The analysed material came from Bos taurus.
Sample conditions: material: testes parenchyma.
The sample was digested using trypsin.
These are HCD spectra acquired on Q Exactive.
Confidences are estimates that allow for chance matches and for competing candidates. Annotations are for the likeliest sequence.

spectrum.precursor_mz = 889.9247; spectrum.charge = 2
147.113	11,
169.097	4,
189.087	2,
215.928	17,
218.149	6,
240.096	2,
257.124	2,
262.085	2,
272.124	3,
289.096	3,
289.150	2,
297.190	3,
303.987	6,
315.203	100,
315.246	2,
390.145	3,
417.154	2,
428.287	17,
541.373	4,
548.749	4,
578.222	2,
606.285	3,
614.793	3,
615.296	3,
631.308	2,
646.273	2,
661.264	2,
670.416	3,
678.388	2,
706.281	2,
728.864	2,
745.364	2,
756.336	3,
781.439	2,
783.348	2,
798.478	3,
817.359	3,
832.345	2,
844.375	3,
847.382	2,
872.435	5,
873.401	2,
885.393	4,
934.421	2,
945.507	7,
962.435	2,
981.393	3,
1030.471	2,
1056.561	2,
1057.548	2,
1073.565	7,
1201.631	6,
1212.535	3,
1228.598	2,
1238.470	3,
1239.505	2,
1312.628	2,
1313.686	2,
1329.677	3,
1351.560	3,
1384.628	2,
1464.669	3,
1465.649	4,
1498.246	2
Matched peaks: 147.113 -> y1, 218.149 -> y2, 315.203 -> y3, 428.287 -> y4, 541.373 -> y5, 670.416 -> y6, 798.478 -> y7, 945.507 -> y8, 1073.565 -> y9, 1201.631 -> y10, 1329.677 -> y11, 745.364 -> y12++, 189.087 -> b2, 578.222 -> b5, 706.281 -> b6, 1238.470 -> b10, 1351.560 -> b11, 1464.669 -> b12, 297.190 -> y3-H2O, 781.439 -> y7-NH3, 272.124 -> b3-H2O, 169.097 -> int. PA, 257.124 -> int. QQ, 262.085 -> int. TC[Carbamidomethyl], 289.096 -> int. C[Carbamidomethyl]Q, 390.145 -> int. TC[Carbamidomethyl]Q, 417.154 -> int. C[Carbamidomethyl]QQ
Peptide matches:
1) STTC[Carbamidomethyl]QQQM[Oxidation]QELLPAK	secure, 99%
Modifications: carbamidomethylation on C4 and oxidation on M8
Elemental formula: C72H123N21O27S2
Precursor mass error: +0.5 ppm
Intensity explained: 66%
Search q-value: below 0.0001
From protein: Complement factor B (CFB, P81187)
Taxon: Bos taurus
Precursor neutral mass: 1777.835 Da